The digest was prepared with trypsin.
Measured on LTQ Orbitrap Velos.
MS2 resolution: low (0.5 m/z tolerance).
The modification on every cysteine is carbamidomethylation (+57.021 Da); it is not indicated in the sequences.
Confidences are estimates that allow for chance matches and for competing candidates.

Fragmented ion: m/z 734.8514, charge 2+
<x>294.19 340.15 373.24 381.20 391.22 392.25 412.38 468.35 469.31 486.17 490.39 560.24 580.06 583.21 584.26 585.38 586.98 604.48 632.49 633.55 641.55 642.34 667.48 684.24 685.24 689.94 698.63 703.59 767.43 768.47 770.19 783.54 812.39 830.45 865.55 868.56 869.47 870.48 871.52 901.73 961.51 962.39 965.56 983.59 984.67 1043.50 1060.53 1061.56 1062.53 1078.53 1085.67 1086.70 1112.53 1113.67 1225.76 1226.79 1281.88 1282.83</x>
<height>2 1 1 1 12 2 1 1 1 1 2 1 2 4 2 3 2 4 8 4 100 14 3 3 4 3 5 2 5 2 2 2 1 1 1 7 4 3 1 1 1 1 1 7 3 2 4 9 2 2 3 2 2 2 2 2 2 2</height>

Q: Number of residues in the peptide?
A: Number of residues: 12.

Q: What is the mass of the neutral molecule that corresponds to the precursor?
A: Evaluating 2 × (m/z − 1.00728) gives 1467.688 Da.

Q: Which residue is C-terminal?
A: K = lysine.

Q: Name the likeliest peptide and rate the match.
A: QDLEDTYNVPFK
Match probability: 0.99

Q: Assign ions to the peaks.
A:
ion	m/z
y3	391.22
y4	490.39
y5	604.48
y6	767.43
y7	868.56
y8	983.59
y9	1112.53
y10	1225.76
b9	1078.53
b5-18	583.21
b6-18	684.24
b6-17	685.24
b9-18	1060.53
b9-17	1061.56
y3 iso1	392.25
y6 iso1	768.47
y7 iso1	869.47
y8 iso1	984.67
b9-17 iso1	1062.53
y10 iso1	1226.79

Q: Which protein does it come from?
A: Uncharacterized protein (POPTR_010G141400v4, A0ACC0SDF5, Populus trichocarpa), residues 230 to 241; number of other genes with the same peptide: 1.

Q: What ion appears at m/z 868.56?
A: m/z 868.56 is assigned as y7, that is, the last 7 residues (TYNVPFK), charge 1+.

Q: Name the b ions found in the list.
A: b9.

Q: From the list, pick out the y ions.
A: y3, y4, y5, y6, y7, y8, y9 and y10.